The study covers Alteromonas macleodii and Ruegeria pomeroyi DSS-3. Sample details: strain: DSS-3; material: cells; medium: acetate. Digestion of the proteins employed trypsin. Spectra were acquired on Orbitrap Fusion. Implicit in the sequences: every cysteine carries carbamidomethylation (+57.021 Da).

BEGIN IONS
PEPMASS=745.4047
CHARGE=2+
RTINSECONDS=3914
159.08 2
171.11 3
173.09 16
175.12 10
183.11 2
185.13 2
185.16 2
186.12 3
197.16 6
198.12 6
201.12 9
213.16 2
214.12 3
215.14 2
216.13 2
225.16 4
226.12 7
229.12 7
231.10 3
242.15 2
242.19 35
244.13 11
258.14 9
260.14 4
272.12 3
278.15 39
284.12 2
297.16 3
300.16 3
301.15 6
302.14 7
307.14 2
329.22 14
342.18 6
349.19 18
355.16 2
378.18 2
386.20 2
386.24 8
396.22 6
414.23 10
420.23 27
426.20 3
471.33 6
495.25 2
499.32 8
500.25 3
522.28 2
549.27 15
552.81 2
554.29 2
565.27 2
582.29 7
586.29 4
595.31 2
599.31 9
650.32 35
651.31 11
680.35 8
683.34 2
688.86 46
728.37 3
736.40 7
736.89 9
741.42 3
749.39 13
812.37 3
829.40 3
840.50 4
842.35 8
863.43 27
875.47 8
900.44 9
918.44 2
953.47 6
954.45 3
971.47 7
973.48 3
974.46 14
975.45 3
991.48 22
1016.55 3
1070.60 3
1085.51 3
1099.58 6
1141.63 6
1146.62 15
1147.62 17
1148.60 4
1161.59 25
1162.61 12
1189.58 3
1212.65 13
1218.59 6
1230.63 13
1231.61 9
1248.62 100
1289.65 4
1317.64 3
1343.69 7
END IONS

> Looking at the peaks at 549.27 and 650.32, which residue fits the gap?
The gap amounts to 101.05; the matching residue is threonine (T) at residue mass 101.05.

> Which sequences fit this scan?
IKSGLQNVTEAAMK, 99%

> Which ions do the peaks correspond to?
ion	m/z
y2	278.15
y3	349.19
y4	420.23
y5	549.27
y6	650.32
y7	749.39
y8	863.43
y9	991.48
y11	1161.59
y12	1248.62
y13²⁺	688.86
b2	242.19
b3	329.22
b4	386.24
b5	499.32
b7	741.42
b8	840.50
b11	1141.63
b12	1212.65
b13	1343.69
y2-H2O	260.14
y9-H2O	973.48
y9-NH3	974.46
y12-NH3	1231.61
y13-NH3²⁺	680.35
b2-NH3	225.16
a5	471.33
prec-H2O²⁺	736.40
prec-NH3²⁺	736.89
int GL	171.11
int VT-H2O	183.11
int NV-CO	186.12
int KS-H2O	198.12
int VT	201.12
int NV	214.12
int KS	216.13
int TE	231.10
int LQ	242.15
int SGL	258.14
int EAA	272.12
int TEA-H2O	284.12
int TEA	302.14
int QNV	342.18